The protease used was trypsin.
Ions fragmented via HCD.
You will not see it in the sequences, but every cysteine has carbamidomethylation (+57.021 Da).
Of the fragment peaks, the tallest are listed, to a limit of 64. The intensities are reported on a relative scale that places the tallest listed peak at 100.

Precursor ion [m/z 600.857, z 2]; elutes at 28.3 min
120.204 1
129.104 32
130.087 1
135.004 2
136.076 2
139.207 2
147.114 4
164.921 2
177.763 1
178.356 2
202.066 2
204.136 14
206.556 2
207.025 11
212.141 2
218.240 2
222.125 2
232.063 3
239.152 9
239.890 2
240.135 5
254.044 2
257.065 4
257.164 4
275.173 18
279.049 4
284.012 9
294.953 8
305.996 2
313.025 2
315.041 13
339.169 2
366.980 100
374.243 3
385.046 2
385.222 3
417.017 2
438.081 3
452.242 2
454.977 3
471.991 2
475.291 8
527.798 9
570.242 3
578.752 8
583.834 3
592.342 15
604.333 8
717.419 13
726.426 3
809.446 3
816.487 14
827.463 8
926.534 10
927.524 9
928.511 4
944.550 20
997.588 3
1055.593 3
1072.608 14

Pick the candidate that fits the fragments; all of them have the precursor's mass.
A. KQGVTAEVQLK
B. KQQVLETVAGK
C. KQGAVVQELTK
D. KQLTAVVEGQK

B

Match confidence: confident, 99%
Peak annotations:
* 129.104 = y1-H2O
* 130.087 = y1-NH3
* 147.114 = y1
* 204.136 = y2
* 239.152 = b2-H2O
* 240.135 = b2-NH3
* 257.164 = b2
* 275.173 = y3
* 374.243 = y4
* 385.222 = b3
* 475.291 = y5
* 527.798 = b10++
* 592.342 = parent-NH3++
* 604.333 = y6
* 717.419 = y7
* 726.426 = b6
* 816.487 = y8
* 827.463 = b7
* 926.534 = b8
* 927.524 = y9-NH3
* 944.550 = y9
* 1055.593 = y10-NH3
* 1072.608 = y10